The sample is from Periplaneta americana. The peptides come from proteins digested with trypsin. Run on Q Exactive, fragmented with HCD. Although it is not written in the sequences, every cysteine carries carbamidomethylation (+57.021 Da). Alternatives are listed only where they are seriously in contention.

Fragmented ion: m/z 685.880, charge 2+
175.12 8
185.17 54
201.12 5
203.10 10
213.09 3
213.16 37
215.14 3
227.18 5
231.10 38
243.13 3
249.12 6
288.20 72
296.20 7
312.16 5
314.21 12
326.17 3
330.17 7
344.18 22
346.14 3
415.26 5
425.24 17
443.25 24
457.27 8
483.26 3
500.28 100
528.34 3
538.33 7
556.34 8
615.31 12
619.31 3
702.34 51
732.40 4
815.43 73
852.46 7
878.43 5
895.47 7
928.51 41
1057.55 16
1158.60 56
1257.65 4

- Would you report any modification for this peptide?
  No modification to report.

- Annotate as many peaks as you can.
  m/z 175.12: y1 +R
m/z 288.20: y2 +L
m/z 500.28: y4 +PD
m/z 615.31: y5 +D
m/z 702.34: y6 +S
m/z 815.43: y7 +L
m/z 928.51: y8 +I
m/z 1057.55: y9 +E
m/z 1158.60: y10 +T
m/z 213.16: b2 +IV
m/z 314.21: b3 +T
m/z 443.25: b4 +E
m/z 556.34: b5 +I
m/z 483.26: y4-NH3
m/z 296.20: b3-H2O
m/z 425.24: b4-H2O
m/z 538.33: b5-H2O
m/z 185.17: a2
m/z 415.26: a4
m/z 528.34: a5
m/z 201.12: int VT
m/z 203.10: int TE-CO
m/z 213.09: int DP
m/z 215.14: int EI-CO
m/z 227.18: int IL
m/z 231.10: int TE
m/z 243.13: int EI
m/z 312.16: int VTE-H2O
m/z 326.17: int PDL
m/z 330.17: int VTE
m/z 344.18: int TEI
m/z 457.27: int TEIL

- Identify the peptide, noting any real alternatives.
  IVTEILSDPDLR (prob. 0.99)

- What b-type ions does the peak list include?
  b2, b3, b4 and b5.

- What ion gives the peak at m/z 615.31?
  m/z 615.31: y5, the last 5 residues (DPDLR), charge 1+.

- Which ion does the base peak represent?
  m/z 500.28 corresponds to y4, i.e. the last 4 residues (PDLR), charge 1+.

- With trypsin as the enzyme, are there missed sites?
  No missed sites.